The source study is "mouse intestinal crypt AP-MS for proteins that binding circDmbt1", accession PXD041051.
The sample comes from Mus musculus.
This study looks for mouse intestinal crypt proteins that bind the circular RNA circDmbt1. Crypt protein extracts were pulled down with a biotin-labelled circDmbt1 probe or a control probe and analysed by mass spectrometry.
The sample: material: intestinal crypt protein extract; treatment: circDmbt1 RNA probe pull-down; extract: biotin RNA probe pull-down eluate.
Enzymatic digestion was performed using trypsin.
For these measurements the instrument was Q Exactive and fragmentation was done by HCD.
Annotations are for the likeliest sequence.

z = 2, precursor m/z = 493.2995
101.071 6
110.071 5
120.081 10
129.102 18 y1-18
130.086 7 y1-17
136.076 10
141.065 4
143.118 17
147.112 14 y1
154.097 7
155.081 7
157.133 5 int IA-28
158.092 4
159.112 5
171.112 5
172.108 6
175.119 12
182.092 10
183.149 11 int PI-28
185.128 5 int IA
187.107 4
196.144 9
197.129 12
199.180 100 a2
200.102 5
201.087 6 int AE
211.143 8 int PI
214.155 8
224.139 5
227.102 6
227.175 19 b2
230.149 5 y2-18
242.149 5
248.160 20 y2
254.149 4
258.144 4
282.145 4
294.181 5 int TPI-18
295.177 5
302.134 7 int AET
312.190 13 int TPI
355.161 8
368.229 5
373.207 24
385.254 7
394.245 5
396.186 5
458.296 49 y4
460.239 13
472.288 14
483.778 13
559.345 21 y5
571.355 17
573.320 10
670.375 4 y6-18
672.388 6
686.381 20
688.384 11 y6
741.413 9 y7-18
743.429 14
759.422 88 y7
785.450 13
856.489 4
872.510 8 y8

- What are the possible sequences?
  LIAETPITK, probability 99%

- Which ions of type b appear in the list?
  b2.

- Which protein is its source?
  Gem-associated protein 5 (Gemin5, Q8BX17), residues 230 to 238.

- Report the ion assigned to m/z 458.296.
  The ion observed at m/z 458.296 is y4. It represents the last 4 residues (PITK), charge 1+.